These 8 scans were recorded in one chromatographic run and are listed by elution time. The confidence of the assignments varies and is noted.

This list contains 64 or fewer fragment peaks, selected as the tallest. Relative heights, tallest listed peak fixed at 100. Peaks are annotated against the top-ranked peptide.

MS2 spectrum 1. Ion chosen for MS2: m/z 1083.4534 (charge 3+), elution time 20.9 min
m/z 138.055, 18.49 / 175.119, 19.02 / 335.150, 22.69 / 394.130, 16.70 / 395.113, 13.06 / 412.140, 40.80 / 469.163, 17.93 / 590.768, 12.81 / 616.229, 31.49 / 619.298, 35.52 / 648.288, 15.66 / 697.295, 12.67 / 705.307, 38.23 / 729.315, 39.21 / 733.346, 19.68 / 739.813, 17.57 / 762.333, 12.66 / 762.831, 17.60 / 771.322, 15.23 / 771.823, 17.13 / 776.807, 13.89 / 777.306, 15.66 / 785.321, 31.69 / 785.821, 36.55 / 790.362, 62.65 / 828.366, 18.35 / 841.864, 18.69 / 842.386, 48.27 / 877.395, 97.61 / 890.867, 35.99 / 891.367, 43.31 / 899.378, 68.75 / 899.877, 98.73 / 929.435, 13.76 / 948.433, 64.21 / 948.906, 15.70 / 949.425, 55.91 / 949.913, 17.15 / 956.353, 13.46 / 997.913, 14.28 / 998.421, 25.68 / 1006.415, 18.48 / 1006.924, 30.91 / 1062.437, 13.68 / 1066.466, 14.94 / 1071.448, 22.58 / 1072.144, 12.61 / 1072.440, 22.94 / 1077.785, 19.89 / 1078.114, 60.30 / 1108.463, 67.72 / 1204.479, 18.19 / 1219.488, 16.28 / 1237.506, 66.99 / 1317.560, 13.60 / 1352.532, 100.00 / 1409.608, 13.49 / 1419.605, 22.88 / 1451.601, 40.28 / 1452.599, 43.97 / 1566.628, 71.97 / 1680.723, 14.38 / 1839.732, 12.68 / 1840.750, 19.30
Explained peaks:
  175.119 y1 +R
  335.150 y2 +C[Carbamidomethyl]
  619.298 y5 +GNL
  733.346 y6 +N
  790.362 y7 +G
  877.395 y8 +S
  948.433 y9 +A
  1108.463 y10 +C[Carbamidomethyl]
  1237.506 y11 +E
  1352.532 y12 +D
  1451.601 y13 +V
  1566.628 y14 +D
  1839.732 y16 +C[Carbamidomethyl]I
  412.140 b3 +C[Carbamidomethyl]NH
  469.163 b4 +G
  616.229 b5 +F
  729.315 b6 +I
  929.435 b8 +LS
  590.768 b10²⁺ +HN
  1409.608 b12 +ND
  705.307 b12²⁺
  785.321 b13²⁺ +C[Carbamidomethyl]
  841.864 b14²⁺ +I
  899.378 b15²⁺ +D
  948.906 b16²⁺ +V
  1006.415 b17²⁺ +D
  1219.488 y11-H2O
  394.130 b3-H2O
  395.113 b3-NH3
  776.807 b13-NH3²⁺
  890.867 b15-NH3²⁺
  997.913 b17-NH3²⁺
  1062.437 b18-NH3²⁺
  1077.785 precursor-NH3³⁺
  777.306 b13-NH3²⁺+i
  785.821 b13²⁺+i
  891.367 b15-NH3²⁺+i
  899.877 b15²⁺+i
  998.421 b17-NH3²⁺+i
  1006.924 b17²⁺+i
  1078.114 precursor-NH3³⁺+i
  1452.599 y13+i
  1840.750 y16+i
Proposed sequence: C[Carbamidomethyl]NHGFILSHNNDC[Carbamidomethyl]IDVDEC[Carbamidomethyl]ASGNGNLC[Carbamidomethyl]R (prob. 0.99)
Molecular formula: C128H198N44O48S4

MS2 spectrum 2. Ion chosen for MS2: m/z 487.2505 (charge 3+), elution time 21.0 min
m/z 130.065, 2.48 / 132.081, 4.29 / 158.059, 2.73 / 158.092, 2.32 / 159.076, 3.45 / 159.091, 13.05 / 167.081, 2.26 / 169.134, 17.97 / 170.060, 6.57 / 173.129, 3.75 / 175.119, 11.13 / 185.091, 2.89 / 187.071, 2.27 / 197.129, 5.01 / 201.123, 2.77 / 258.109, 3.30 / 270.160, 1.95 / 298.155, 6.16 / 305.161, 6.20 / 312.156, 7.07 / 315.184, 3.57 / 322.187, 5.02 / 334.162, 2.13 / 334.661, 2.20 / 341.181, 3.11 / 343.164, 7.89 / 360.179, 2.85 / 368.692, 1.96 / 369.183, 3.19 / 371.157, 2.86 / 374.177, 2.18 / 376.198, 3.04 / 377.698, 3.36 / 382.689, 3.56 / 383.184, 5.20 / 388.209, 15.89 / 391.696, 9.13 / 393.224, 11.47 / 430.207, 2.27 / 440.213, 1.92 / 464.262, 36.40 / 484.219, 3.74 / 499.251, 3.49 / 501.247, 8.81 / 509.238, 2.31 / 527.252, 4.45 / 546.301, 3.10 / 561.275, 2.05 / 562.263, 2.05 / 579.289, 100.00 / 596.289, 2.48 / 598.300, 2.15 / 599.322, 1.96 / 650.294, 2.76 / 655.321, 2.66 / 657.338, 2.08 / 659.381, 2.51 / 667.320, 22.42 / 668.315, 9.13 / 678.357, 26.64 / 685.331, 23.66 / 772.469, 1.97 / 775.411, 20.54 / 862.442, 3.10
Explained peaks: none
Proposed sequence: no reliable match

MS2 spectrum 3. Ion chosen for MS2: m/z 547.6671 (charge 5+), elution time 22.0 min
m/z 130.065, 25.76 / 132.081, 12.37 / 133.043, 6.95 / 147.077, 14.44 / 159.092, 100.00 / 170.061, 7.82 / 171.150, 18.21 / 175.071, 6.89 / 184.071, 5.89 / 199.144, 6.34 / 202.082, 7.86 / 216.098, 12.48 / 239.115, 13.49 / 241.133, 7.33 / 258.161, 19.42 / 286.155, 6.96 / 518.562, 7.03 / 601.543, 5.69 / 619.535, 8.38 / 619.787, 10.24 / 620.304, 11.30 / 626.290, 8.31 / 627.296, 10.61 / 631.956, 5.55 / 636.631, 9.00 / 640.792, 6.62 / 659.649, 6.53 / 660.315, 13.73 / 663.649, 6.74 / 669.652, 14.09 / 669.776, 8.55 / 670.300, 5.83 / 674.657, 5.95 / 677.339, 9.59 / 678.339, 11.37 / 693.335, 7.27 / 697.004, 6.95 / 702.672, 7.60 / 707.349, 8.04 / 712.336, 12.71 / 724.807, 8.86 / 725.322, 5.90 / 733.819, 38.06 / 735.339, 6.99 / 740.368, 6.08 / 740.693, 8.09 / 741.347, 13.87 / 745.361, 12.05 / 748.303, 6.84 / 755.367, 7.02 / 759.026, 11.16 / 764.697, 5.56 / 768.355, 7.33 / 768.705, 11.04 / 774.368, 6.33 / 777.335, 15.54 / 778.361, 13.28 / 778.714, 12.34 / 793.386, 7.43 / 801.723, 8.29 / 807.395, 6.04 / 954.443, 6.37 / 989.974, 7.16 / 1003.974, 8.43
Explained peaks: none
Proposed sequence: no confident match

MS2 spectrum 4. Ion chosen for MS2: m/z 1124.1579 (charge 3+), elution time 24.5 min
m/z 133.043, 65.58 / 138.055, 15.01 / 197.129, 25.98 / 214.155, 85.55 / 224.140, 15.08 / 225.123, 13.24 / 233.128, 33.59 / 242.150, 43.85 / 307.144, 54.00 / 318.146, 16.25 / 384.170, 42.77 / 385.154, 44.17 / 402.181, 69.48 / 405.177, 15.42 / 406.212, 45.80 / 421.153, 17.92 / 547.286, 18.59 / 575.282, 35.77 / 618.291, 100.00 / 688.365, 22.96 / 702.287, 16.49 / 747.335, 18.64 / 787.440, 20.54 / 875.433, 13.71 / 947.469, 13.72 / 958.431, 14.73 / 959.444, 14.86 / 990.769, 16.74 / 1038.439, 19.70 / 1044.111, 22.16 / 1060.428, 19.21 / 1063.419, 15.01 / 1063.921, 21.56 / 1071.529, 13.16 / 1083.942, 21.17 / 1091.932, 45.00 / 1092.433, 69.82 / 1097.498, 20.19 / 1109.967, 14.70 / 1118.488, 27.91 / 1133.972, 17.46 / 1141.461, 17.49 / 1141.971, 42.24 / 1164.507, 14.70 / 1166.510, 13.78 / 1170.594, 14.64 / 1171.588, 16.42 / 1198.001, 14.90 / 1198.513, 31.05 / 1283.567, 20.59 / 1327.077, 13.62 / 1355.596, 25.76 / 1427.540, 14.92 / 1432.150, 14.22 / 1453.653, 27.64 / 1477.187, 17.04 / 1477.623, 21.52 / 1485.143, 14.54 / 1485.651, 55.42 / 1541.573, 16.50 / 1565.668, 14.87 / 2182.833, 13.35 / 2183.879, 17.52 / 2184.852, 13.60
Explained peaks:
  307.144 y2 +C[Carbamidomethyl]K
  406.212 y3 +V
  618.291 y5 +PD
  747.335 y6 +E
  875.433 y7 +K
  1164.507 y9 +EC[Carbamidomethyl]
  1541.573 y12 +DM[Oxidation]D
  1063.419 y18²⁺
  2182.833 y19 +G
  1091.932 y19²⁺
  1141.461 y20²⁺ +V
  1198.001 y21²⁺ +I
  1485.143 y27²⁺
  242.150 b2 +QI
  402.181 b3 +C[Carbamidomethyl]
  224.140 b2-H2O
  225.123 b2-NH3
  384.170 b3-H2O
  385.154 b3-NH3
  702.287 b6-NH3
  958.431 b9-H2O
  1071.529 b10-H2O
  1170.594 b11-H2O
  1171.588 b11-NH3
  214.155 a2
  1118.488 precursor-NH3³⁺
  318.146 PYG internal
  405.177 PYGS internal
  421.153 C[Carbamidomethyl]PY internal
  575.282 PYGSGI internal
  133.043 C(cam) immonium
  1063.921 y18²⁺+i
  1092.433 y19²⁺+i
  1141.971 y20²⁺+i
Proposed sequence: QIC[Carbamidomethyl]PYGSGIIVGPDDSAVDM[Oxidation]DEC[Carbamidomethyl]KEPDVC[Carbamidomethyl]K (prob. 0.90)
Molecular formula: C139H220N36O53S4

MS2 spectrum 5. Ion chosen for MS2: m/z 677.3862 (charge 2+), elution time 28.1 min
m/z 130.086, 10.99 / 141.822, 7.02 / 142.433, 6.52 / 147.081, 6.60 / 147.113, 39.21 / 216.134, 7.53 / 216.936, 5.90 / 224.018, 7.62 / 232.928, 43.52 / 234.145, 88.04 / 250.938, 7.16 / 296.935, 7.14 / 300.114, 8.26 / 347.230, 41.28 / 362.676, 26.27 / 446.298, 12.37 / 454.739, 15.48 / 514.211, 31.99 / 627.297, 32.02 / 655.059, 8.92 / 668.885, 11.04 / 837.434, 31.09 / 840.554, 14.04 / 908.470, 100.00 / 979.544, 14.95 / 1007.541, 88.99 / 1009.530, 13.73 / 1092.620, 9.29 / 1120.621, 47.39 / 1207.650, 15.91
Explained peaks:
  147.113 y1 +K
  234.145 y2 +S
  347.230 y3 +L
  1007.541 b8
  1120.621 b9 +L
  1207.650 b10 +S
  130.086 y1-NH3
  216.134 y2-H2O
  979.544 a8
Proposed sequence: HLPYDRPKLSK (prob. 0.90)
Molecular formula: C62H100N18O16

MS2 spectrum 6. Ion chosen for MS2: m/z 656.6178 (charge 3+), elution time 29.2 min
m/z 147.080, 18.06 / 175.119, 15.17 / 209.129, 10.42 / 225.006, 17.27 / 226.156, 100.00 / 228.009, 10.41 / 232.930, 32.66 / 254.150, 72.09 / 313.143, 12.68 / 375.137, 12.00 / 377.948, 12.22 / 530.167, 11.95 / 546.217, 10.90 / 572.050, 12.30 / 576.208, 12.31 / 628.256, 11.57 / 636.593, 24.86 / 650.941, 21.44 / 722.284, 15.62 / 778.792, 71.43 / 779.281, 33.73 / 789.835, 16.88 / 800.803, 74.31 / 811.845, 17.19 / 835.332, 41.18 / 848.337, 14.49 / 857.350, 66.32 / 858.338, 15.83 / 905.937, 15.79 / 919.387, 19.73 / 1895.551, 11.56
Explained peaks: none
Proposed sequence: unknown

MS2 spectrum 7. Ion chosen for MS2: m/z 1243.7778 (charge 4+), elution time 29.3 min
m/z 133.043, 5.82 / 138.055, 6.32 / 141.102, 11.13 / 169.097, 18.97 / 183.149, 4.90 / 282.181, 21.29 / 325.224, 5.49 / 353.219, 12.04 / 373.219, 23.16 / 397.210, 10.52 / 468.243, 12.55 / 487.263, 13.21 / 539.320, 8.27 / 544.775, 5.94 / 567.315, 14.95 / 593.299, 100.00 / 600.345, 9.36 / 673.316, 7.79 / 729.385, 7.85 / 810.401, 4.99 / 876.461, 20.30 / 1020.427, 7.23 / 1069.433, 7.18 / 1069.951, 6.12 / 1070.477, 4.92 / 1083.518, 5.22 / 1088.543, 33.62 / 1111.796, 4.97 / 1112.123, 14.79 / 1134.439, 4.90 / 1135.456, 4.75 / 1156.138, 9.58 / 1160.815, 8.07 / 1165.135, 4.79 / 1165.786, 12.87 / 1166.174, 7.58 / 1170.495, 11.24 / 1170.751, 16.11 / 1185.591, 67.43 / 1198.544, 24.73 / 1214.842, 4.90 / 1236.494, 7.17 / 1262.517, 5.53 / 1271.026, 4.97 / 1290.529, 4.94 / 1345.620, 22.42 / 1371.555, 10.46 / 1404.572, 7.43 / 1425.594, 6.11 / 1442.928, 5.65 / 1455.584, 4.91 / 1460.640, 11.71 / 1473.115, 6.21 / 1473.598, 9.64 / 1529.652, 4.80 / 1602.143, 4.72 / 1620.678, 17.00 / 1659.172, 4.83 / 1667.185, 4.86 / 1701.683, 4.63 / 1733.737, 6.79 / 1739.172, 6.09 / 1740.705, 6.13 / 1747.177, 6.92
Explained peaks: none
Proposed sequence: none found

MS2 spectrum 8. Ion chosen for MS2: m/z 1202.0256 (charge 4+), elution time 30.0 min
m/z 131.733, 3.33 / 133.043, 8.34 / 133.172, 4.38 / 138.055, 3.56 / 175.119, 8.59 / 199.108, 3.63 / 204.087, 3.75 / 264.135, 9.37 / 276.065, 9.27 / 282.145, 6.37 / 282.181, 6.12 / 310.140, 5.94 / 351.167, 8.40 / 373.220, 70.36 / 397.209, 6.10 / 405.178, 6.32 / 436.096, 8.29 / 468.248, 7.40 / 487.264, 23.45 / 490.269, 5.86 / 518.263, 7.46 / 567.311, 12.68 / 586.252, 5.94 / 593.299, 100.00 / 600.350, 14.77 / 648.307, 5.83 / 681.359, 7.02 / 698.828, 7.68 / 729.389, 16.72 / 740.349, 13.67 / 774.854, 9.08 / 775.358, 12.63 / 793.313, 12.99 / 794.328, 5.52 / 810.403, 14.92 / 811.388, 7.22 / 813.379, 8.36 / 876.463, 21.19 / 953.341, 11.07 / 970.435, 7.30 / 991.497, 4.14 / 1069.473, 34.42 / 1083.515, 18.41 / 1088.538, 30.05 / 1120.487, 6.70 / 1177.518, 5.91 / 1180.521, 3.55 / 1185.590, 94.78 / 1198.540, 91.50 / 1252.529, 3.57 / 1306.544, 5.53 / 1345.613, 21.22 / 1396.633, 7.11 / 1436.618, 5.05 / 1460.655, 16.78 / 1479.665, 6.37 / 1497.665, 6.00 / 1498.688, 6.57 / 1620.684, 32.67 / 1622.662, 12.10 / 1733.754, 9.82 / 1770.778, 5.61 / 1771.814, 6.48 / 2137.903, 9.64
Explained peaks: none
Proposed sequence: no reliable match

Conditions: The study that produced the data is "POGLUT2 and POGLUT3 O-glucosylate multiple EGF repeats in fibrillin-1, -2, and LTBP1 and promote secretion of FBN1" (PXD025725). Species: Homo sapiens. Recorded for this sample: strain: HEK293T; material: recombinant protein purified from conditioned medium; genotype: wild type; protein: FBN1 C-terminal fragment. The digesting enzyme was trypsin. The instrument in this experiment was Q Exactive; ions were fragmented by HCD.